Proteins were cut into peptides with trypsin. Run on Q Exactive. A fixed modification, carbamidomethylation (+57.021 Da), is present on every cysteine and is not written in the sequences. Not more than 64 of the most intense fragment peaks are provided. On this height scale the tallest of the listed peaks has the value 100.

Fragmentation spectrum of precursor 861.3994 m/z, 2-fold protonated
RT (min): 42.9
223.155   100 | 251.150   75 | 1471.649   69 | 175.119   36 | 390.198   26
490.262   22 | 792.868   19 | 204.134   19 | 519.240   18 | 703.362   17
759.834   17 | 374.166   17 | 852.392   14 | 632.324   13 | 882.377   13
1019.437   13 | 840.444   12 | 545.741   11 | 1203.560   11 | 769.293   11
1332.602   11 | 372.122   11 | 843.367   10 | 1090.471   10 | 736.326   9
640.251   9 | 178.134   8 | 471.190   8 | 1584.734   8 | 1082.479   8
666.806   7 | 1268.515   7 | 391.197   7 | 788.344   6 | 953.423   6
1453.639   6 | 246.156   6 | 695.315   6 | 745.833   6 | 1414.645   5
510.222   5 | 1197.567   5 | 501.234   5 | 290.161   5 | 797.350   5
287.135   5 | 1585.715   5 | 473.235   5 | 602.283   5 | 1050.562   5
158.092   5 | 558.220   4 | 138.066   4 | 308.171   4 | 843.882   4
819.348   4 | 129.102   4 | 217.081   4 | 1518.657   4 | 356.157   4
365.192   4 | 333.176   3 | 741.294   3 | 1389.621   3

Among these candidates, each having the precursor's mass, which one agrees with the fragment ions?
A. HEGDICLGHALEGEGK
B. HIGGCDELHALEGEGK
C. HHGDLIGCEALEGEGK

Answer: B
Looking at matched b and y ions, we get 22 for A, 30 for B and 21 for C.

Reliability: firm, 99%
Explained peaks:
204.134  y2
333.176  y3
390.198  y4
519.240  y5
632.324  y6
703.362  y7
1197.567  y11
1471.649  y14
736.326  y14^2+
1584.734  y15
792.868  y15^2+
251.150  b2
308.171  b3
365.192  b4
640.251  b6
769.293  b7
882.377  b8
1019.437  b9
510.222  b9^2+
1090.471  b10
545.741  b10^2+
1203.560  b11
602.283  b11^2+
1332.602  b12
666.806  b12^2+
1389.621  b13
695.315  b13^2+
1518.657  b14
759.834  b14^2+
788.344  b15^2+
129.102  y1-H2O
501.234  y5-H2O
1453.639  y14-H2O
290.161  b3-H2O
223.155  a2
741.294  a7
852.392  precursor-H2O^2+